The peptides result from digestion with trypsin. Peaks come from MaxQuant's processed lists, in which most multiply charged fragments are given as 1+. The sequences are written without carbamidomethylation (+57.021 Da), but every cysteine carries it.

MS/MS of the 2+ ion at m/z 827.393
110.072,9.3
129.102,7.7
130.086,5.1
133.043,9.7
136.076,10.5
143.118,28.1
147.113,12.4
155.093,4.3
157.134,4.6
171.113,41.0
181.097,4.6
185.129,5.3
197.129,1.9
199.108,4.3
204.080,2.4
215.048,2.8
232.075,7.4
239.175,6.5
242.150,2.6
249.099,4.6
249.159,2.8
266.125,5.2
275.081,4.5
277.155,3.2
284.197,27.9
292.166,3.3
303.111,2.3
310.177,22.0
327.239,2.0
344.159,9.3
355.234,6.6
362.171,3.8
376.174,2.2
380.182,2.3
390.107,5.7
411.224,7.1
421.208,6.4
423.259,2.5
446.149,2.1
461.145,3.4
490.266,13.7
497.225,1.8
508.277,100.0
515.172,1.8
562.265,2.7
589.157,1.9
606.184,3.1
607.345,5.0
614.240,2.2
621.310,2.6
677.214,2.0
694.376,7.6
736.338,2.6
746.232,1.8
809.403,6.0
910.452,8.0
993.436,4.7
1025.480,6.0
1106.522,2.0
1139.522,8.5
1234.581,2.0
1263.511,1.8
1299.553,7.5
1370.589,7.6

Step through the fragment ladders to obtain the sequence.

With a charge of 2+, the precursor at m/z 827.393 amounts to 1652.771 Da as a neutral molecule.

y ladder (C-terminus first), start = water + proton (19.018):
y1 147.113: +128.095 = K
y2 310.177: +163.064 = Y
y3 411.224: +101.047 = T
y4 508.277: +97.053 = P
y5 607.345: +99.068 = V
y6 694.376: +87.031 = S
y7 809.403: +115.027 = D
y8 910.452: +101.049 = T
y9 1025.480: +115.028 = D
y10 1139.522: +114.042 = N
y11 1299.553: +160.031 = C(+57.02)
y12 1370.589: +71.036 = A
Mass difference, last y ion to MH+: 283.19 = residues left unassigned

In the b series, reading runs from the N-terminus and begins at a proton (1.007):
b2 171.113: +170.106 = perhaps A + V, or G + L/I (order unknown)
b3 284.197: +113.084 = L/I
b4 355.234: +71.037 = A

What the steps support is <gap 170.106>LACNDTDSVPTYK; they leave the rest open. Read L as L or I.

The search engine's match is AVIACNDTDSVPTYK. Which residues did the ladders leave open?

AV accounts for the 170.106 gap (calc. 170.106).
The whole peptide comes to 1652.772 Da, against 1652.771 measured.

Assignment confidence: very high
Fragment assignments: {"129.102": "y1-H2O", "130.086": "y1-NH3", "133.043": "C(cam) immonium", "136.076": "Y immonium", "143.118": "a2", "147.113": "y1", "157.134": "int(IA-CO)", "171.113": "b2", "181.097": "int(PT-H2O)", "185.129": "int(IA)", "197.129": "int(VP)", "199.108": "int(PT)", "204.080": "int(AC-CO)", "232.075": "int(AC)", "275.081": "int(CN)", "284.197": "b3", "292.166": "y2-H2O", "310.177": "y2", "327.239": "a4", "344.159": "int(PTY-H2O)", "355.234": "b4", "362.171": "int(PTY)", "390.107": "int(CND)", "411.224": "y3", "446.149": "int(NDTD)", "461.145": "int(ACND)", "490.266": "y4-H2O", "508.277": "y4", "607.345": "y5", "694.376": "y6", "809.403": "y7", "910.452": "y8", "1025.480": "y9", "1139.522": "y10", "1299.553": "y11", "1370.589": "y12"}